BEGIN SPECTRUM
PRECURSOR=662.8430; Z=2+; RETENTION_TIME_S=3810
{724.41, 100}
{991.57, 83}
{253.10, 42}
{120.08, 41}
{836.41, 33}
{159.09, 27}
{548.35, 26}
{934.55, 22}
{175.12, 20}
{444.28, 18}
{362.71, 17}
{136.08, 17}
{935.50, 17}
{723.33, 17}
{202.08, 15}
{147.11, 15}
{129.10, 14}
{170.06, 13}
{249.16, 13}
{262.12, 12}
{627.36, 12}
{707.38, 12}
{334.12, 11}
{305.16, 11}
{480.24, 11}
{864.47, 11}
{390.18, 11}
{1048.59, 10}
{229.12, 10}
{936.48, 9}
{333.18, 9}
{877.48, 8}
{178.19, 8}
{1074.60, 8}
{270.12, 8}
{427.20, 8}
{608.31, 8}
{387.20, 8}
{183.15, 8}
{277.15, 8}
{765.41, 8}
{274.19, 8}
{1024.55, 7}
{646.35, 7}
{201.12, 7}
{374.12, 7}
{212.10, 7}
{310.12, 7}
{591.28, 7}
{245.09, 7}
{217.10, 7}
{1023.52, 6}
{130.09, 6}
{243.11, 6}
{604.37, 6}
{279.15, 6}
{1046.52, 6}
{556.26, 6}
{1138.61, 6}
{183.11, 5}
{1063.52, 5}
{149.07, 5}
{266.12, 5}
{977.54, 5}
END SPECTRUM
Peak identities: y1 +R (175.12), y6 (627.36), y7 +P (724.41), y7^2 (362.71), y9 +PI (934.55), y10 +G (991.57), y11 +M(ox) (1138.61), b2 +WM(ox) (334.12), y7-17 (707.38), y11-64 (1074.60), b2-64 (270.12), Imm-W (159.09)
Peptide: WM(ox)GPIPPAVNAR
Probability: 0.99
Chemical formula: C60H93N17O15S | Theoretical neutral mass: 1323.6758 Da | Error: -3.3 ppm | Share of listed intensity explained: 36% | Bond coverage: 6 of 11 | Measured neutral mass: 1323.671 Da | Order not fixed by the main ion series: P4-I5, P7-A11
Probable second peptide in the scan: FNQVLDQFGEK, 2+, precursor 662.83. Ions: y1 (147.11), b2 (262.12), y3 (333.18), b3 (390.18), y4 (480.24), y5 (608.31), y6 (723.33), y7 (836.41)

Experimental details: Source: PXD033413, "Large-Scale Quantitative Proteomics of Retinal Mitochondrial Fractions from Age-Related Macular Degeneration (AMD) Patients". Source species: Homo sapiens. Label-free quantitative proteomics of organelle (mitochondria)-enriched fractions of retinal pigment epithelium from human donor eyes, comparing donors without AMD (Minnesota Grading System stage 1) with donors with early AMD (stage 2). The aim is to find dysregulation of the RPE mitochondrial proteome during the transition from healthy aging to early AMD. Sample conditions: material: retinal pigment epithelium, organelle-enriched fraction; clinical group: early AMD (Minnesota Grading System stage 2). Digestion: trypsin. The instrument in this experiment was Orbitrap Fusion Lumos.